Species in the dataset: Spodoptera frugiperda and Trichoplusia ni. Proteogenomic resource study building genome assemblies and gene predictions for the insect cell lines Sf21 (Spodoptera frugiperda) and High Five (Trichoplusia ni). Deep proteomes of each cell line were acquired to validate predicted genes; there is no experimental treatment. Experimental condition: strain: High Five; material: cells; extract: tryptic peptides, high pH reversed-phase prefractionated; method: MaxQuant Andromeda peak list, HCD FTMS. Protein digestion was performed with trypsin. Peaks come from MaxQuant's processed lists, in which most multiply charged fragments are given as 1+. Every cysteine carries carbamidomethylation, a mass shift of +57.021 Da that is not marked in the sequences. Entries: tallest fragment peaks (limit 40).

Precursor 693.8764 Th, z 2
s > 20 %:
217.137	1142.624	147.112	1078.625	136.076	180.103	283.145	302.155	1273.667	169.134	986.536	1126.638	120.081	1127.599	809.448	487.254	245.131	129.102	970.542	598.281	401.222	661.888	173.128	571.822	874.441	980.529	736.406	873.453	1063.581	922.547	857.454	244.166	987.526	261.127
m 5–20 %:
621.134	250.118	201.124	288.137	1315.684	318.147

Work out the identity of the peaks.
| m/z | ion |
|---|---|
| 147.112 | y1 +K |
| 873.453 | y7 |
| 986.536 | y8 +L |
| 1142.624 | y10 +GV |
| 571.822 | y10^2+ |
| 1273.667 | y11 +M |
| 245.131 | b2 +IM |
| 302.155 | b3 +G |
| 401.222 | b4 +V |
| 980.529 | b9 |
| 129.102 | y1-H2O |
| 809.448 | y7-CH4SO |
| 1078.625 | y10-CH4SO |
| 217.137 | a2 |
| 288.137 | int(MGV) |

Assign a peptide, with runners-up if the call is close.
IMGVLTHLDM(+15.99)IK (confidence 99%)

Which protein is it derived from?
SFRICE_007953 (SFRICE_007953, A0A2H1VS36, Spodoptera frugiperda), residues 180 to 191; number of other genes with the same peptide: 2.

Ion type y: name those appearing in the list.
y1, y7, y8, y10 and y11.

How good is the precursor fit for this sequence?
Theory gives m/z 693.8778; the error is then -2.0 ppm.